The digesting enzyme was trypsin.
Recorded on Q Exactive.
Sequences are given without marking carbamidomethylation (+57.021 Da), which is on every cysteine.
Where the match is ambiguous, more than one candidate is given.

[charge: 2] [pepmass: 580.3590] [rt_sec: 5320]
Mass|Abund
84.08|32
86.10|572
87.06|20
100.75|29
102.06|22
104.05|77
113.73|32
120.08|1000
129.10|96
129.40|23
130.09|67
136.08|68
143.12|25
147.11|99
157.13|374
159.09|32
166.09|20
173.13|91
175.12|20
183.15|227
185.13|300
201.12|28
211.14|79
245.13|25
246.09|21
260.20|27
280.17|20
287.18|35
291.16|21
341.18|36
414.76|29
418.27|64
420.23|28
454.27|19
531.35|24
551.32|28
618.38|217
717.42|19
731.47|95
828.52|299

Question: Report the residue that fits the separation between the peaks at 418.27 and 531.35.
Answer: The peaks are 113.08 apart, matching leucine or isoleucine (L/I) with residue mass 113.08.

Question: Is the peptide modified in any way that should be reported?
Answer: No, there is none to report.

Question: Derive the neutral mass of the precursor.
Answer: Neutral mass: 1158.703 Da; formula: (m/z − 1.00728) × 2.

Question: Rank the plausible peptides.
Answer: ALFPISISAIK
Estimated confidence: very strong, 99%

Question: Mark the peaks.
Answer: 84.08 K-17 immonium, 86.10 L/I immonium, 120.08 F immonium, 129.10 y1-18, 130.09 y1-17, 147.11 y1, 157.13 a2, 173.13 internal IS-28, 183.15 internal PI-28, 185.13 b2, 201.12 internal IS, 211.14 internal PI, 245.13 internal FP, 260.20 y2, 414.76 y8^2, 418.27 y4, 531.35 y5, 618.38 y6, 731.47 y7, 828.52 y8

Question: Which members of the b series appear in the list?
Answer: b2.

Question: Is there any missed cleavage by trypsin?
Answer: Missed cleavages: none.

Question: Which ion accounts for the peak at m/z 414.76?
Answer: m/z: 414.76 | Ion: y8^2 | Description: the last 8 residues (PISISAIK), charge 2+

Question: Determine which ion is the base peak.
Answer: m/z 120.08 is due to F immonium, that is, the immonium ion of phenylalanine.